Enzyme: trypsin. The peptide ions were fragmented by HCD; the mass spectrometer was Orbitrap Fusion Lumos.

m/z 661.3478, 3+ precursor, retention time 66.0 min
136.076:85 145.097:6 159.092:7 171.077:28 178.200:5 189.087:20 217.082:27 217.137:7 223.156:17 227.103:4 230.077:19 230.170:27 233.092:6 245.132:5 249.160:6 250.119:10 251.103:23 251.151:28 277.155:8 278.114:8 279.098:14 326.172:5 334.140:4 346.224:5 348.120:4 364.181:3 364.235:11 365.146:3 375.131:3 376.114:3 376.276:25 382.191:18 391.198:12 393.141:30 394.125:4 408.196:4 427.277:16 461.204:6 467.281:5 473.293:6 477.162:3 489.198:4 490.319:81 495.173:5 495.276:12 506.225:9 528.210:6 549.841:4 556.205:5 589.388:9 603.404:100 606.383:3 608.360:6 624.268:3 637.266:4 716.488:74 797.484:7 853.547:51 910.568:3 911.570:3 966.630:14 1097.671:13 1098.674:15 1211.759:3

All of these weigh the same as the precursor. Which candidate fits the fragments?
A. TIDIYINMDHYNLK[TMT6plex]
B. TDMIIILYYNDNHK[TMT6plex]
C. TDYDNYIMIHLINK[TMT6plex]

C fits best.

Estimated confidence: secure
Peak labels: y1 (376.28) | y2 (490.32) | y3 (603.40) | y4 (716.49) | y5 (853.55) | y5++ (427.28) | y6 (966.63) | y7 (1097.67) | b2 (217.08) | b4 (495.17) | y2-NH3 (473.29) | b4-H2O (477.16) | a2 (189.09) | int(IM-CO) (217.14) | int(IH-CO) (223.16) | int(DN) (230.08) | int(IM) (245.13) | int(YI-CO) (249.16) | int(NY-CO) (250.12) | int(DY-CO) (251.10) | int(IH) (251.15) | int(YI) (277.16) | int(NY) (278.11) | int(DY) (279.10) | int(IHL) (364.24) | int(MIH) (382.19) | int(NYI) (391.20) | int(YDN) (393.14) | int(DYD) (394.13) | int(YIM) (408.20) | int(IMIH) (495.28) | int(DNYI) (506.23) | int(YDNY) (556.21) | imm(Y) (136.08) | cleaved tag (230.17) | y7 13C (1098.67)